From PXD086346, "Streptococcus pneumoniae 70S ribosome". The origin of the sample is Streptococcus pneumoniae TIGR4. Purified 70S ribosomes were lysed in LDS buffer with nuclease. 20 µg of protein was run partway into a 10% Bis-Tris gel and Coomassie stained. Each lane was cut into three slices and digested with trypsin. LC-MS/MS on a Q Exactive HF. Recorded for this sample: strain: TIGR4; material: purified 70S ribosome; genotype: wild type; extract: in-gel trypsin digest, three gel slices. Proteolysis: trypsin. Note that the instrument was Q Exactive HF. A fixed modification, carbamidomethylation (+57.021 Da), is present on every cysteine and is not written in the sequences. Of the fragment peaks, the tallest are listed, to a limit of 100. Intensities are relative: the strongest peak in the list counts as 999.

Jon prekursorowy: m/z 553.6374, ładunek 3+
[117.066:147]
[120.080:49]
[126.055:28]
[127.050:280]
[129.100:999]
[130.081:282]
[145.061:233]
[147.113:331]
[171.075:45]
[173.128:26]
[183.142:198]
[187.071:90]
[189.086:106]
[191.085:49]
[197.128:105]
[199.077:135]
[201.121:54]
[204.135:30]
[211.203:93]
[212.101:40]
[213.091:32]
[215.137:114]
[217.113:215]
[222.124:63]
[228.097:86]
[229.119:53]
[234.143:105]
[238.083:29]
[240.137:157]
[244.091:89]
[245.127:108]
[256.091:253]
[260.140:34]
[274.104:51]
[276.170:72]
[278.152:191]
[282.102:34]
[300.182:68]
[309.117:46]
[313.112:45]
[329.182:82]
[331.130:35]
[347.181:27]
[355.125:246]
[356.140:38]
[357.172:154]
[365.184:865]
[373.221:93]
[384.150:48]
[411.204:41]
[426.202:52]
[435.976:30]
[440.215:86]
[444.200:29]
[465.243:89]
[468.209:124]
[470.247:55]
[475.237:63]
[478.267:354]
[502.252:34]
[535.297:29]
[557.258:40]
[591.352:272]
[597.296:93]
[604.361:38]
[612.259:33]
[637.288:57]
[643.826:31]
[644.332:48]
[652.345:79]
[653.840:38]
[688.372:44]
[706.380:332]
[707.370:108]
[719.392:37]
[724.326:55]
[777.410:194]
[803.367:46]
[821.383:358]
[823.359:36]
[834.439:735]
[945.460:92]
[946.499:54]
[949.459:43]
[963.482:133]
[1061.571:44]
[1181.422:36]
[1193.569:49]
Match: ELINQDVKDKLESK
Probability correct: 0.90
Calculated mass: 1657.8887 Da
Mass error: +1.0 ppm
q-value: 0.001
Source protein: Peptidoglycan-N-acetylglucosamine deacetylase (pgdA, Q8DP63)
Protein's organism: Streptococcus pneumoniae
Measured neutral mass: 1657.890 Da
Residues the ladder does not order: E1-I3, N4-Q5, D6-K8, K10-E12
Assignments:
- y1-H2O, 129.100
- y1, 147.113
- a2, 215.137
- y2, 234.143
- y11²⁺, 652.345
- y11-NH3²⁺ isotope, 644.332
- y9, 1061.571
- y5, 604.361
- y6, 719.392
- y11-NH3²⁺, 643.826
Probable co-eluting peptide: GSEGADLISMK (2+), giving b2 145.061, b3 274.104, y2 278.152, y3 365.184, y4 478.267, y5 591.352, y6 706.380, y7 777.410, y8 834.439, y9 963.482